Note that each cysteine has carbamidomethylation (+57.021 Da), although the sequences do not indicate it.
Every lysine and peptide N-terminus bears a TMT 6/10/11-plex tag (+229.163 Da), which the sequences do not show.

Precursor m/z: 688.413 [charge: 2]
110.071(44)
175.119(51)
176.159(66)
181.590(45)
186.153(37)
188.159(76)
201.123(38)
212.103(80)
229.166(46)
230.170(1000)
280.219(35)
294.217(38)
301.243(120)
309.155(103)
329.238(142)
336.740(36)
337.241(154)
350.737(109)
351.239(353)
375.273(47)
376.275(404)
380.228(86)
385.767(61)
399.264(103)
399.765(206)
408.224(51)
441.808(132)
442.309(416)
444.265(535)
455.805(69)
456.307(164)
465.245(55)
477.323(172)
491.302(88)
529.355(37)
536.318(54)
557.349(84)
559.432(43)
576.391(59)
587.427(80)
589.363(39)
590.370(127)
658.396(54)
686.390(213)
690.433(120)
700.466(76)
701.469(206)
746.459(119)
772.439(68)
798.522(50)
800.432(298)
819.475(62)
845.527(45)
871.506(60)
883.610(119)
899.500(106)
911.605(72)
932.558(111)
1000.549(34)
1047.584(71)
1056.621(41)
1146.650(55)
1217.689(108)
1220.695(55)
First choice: VDIENVTK
Confidence in the match: 99%
Close rivals: none in contention
PTMs: only the fixed ones; Chemical formula: C55[13C]8H108N12[15N]2O19; Theoretical neutral mass: 1374.8124 Da; Bond coverage: 7 of 7
Fragment matches:
  230.170 tag ion
  301.243 a1
  329.238 b1
  376.275 y1
  444.265 b2
  477.323 y2
  529.355 a3
  557.349 b3
  576.391 y3
  658.396 a4
  686.390 b4
  690.433 y4
  772.439 a5
  800.432 b5
  819.475 y5
  871.506 a6
  899.500 b6
  932.558 y6
  1000.549 b7
  1047.584 y7
Likely co-fragmented peptide: KNPLPPNVGVVDK (3+), giving y2 491.302, y3 590.370, b2 701.469, y5 746.459, b3 798.522, y6 845.527, b4 911.605, y8 1056.621

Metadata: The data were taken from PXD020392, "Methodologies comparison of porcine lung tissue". Origin (species): Sus scrofa domesticus. The sample: material: lung tissue; tmt mix: control and hydrogen sulfide inhalation lung samples; fraction: fraction 4. The sample was digested using trypsin. The peptide ions were fragmented by HCD; the mass spectrometer was Orbitrap Fusion Lumos.